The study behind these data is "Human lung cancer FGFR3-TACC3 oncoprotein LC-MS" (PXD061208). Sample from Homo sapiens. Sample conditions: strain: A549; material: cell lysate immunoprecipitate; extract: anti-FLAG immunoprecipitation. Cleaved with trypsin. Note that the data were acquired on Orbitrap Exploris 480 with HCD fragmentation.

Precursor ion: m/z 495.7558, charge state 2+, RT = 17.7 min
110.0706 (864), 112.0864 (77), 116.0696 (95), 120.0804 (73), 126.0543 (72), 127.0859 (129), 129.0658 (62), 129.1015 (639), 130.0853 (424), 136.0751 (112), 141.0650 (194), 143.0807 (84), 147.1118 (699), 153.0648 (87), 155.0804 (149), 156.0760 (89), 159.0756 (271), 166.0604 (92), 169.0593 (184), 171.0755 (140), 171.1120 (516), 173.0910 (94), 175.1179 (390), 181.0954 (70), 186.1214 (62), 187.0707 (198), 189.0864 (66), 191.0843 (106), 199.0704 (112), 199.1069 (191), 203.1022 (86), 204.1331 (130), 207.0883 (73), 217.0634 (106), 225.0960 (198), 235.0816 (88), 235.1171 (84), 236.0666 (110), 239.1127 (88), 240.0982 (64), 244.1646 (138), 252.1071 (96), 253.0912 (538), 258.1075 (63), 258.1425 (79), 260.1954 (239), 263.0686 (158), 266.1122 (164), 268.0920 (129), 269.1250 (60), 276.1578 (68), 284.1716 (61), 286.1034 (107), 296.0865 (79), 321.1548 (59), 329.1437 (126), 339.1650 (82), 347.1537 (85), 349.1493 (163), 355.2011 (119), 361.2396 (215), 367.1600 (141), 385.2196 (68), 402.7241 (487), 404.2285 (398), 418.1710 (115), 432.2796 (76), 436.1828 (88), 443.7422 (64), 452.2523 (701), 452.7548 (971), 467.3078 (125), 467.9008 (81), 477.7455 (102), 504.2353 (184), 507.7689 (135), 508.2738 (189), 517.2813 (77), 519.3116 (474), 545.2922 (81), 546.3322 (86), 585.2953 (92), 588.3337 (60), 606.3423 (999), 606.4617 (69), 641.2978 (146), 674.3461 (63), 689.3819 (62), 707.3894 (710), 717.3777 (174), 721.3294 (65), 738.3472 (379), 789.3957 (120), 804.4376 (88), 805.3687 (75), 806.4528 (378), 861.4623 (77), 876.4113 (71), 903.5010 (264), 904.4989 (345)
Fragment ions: 147.1118 [y(1) +K], 260.1954 [y(2) +L], 361.2396 [y(3) +T], 432.2796 [y(4) +A], 519.3116 [y(5) +S], 606.3423 [y(6) +S], 707.3894 [y(7) +T], 804.4376 [y(8) +P], 402.7241 [y(8)^2], 861.4623 [y(9) +G], 187.0707 [b(2) +EG], 129.1015 [y(1)-H2O], 130.0853 [y(1)-NH3], 588.3337 [y(6)-H2O], 689.3819 [y(7)-H2O], 169.0593 [b(2)-H2O], 266.1122 [b(3)-H2O], 367.1600 [b(4)-H2O], 159.0756 [a(2)], 347.1537 [internal TSSA]
Best candidate: EGPTSSATLK
Conf.: 0.99
Chemical formula: C41H71N11O17
Precursor mass error: -5.9 ppm
Cleavages seen: 9 of 9
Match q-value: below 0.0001
Measured neutral mass: 989.497 Da
Order not fixed by the main ion series: none